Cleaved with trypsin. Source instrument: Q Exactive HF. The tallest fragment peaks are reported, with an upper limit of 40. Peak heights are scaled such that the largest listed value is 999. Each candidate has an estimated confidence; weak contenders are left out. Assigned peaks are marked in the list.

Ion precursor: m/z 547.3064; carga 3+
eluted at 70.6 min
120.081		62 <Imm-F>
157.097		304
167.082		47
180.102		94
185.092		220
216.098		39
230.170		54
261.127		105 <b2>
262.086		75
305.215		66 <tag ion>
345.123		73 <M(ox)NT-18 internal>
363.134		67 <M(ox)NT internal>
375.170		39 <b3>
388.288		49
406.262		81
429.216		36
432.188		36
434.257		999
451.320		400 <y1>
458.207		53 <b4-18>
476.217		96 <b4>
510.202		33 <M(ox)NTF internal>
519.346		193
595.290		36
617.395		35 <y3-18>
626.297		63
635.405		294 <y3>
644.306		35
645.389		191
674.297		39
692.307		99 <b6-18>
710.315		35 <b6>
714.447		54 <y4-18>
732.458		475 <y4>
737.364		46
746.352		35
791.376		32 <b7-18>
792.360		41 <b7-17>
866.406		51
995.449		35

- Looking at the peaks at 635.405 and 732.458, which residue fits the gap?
  Taking the difference yields 97.053, in agreement with proline (P), residue mass 97.053.

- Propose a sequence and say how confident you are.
  IM(ox)NTFSVVPSPK(tmtpro), probability 99%

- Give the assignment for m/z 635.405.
  What appears at m/z 635.405 is y3, namely the last 3 residues (SPK), charge 1+.

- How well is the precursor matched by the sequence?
  The calculated m/z equals 547.3065; accordingly, the error equals -0.1 ppm.

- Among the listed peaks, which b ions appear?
  b2, b3, b4 and b6.

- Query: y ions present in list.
  y1, y3 and y4.